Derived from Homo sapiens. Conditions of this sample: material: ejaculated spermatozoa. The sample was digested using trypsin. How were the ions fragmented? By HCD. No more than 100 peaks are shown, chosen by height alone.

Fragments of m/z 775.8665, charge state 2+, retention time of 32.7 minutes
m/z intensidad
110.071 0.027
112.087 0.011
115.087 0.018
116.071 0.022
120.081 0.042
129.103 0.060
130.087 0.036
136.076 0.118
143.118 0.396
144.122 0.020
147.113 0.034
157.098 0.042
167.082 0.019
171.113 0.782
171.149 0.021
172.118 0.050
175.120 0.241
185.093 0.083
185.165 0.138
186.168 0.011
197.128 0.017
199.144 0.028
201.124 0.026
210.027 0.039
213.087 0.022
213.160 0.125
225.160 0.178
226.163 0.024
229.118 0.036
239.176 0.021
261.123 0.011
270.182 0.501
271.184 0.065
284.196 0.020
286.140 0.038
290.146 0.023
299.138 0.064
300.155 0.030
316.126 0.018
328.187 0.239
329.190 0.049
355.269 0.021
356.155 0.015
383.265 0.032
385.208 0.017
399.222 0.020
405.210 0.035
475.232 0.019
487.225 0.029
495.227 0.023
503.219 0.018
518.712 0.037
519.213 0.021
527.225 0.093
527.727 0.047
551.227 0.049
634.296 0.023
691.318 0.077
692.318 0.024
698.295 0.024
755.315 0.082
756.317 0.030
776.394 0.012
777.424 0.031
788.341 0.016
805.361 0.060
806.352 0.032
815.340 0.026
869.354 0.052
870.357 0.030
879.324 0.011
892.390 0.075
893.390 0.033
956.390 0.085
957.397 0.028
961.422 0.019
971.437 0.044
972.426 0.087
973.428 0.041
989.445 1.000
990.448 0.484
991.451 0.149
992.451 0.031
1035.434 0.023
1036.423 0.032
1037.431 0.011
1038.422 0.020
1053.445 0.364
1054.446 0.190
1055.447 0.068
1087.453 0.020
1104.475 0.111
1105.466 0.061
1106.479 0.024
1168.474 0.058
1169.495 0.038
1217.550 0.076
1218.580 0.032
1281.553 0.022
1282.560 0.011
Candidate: AVVLDPSNGFNM(ox)DR (99%)
Modified residues: oxidation on M12
Formula: C65H103N19O23S
Precursor mass error: -0.7 ppm
Protein: Cilia- and flagella-associated protein 206 (CFAP206, Q8IYR0)
Order not fixed by the main ion series: A1-V2, N11-M12
Matched peaks:
989.45	y9-CH4SO
171.11	b2
270.18	b3
990.45	y9-CH4SO 13C
143.12	a2
1053.45	y9
175.12	y1
328.19	int VLD
1054.45	y9 13C
991.45	y9-CH4SO 13C2
185.17	int VL-CO
213.16	int VL
1104.48	y10-CH4SO
527.23	y9²⁺
956.39	y8
185.09	int PS
755.32	y6
691.32	y6-CH4SO
1217.55	y11-CH4SO
892.39	y8-CH4SO
1055.45	y9 13C2
271.18	b3 13C
299.14	int PSN
805.36	y7-CH4SO
1168.47	y10
869.35	y7
172.12	b2 13C
551.23	y4
329.19	int VLD 13C
527.73	y9²⁺ 13C
157.10	int PS-CO
120.08	immonium F
518.71	y9-NH3²⁺
229.12	int LD
893.39	y8-CH4SO 13C
383.27	b4
1036.42	y9-NH3
992.45	y9-CH4SO 13C3
756.32	y6 13C
870.36	y7 13C
487.23	y4-CH4SO
957.40	y8 13C
199.14	int VV
201.12	int LD-CO
692.32	y6-CH4SO 13C
698.30	y5
495.23	y9-CH4SO²⁺
290.15	y2
634.30	y5-CH4SO
1035.43	y9-H2O
213.09	int DP
1281.55	y11
171.15	int VV-CO
355.27	a4
519.21	y9-NH3²⁺ 13C
144.12	a2 13C
167.08	int PS-H2O
356.16	int PSNG
112.09	immonium R-NH3
1282.56	y11 13C
1037.43	y9-NH3 13C
186.17	int VL-CO 13C